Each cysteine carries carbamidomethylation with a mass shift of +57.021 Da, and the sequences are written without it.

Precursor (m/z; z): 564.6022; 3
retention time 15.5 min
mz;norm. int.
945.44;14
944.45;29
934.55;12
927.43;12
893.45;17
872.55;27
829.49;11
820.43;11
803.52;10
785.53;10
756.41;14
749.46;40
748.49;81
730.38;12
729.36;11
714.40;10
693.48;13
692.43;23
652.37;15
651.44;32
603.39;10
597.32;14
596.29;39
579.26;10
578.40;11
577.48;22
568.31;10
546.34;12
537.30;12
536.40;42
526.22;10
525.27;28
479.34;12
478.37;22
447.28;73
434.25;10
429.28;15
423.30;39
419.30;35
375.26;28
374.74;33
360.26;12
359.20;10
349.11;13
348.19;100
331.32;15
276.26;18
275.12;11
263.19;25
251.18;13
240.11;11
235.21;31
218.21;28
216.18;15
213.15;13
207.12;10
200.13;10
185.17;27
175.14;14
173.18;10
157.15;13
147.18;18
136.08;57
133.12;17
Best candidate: SKGPSEQDDPDLFTR
Estimated probability: 0.99
Mods: none; Elemental formula: C71H110N20O28; Precursor error: +2.9 ppm; Explained intensity: 32%; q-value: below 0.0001; Protein: Vinylacetyl-CoA Delta-isomerase (Nmar_0207, A9A1Y2); Location: 161-175; Taxon: Nitrosopumilus maritimus; Residues the ladder does not order: S1-K2, G3-Q7
Labelled peaks: 157.15 is y1-H2O | 175.14 is y1 | 216.18 is b2 | 276.26 is y2 | 374.74 is y6(2+) | 423.30 is y3 | 429.28 is a5 | 536.40 is y4 | 537.30 is y4 M+1 | 568.31 is b6-H2O | 651.44 is y5 | 652.37 is y5 M+1 | 714.40 is b7 | 748.49 is y6 | 749.46 is y6 M+1 | 829.49 is b8 | 944.45 is b9 | 945.44 is b9 M+1

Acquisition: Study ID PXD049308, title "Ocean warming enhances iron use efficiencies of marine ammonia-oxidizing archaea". Biological source: Nitrosopumilus maritimus SCM1. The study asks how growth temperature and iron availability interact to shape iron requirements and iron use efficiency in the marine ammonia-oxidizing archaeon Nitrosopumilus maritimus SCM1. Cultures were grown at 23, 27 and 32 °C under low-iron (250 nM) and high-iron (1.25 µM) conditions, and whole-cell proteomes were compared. Sample details: strain: SCM1; material: whole cells; medium: trace metal clean medium with 1 mM ammonia. Digested with trypsin. Recorded on Orbitrap Fusion. MS2 resolution: low (0.5 m/z tolerance).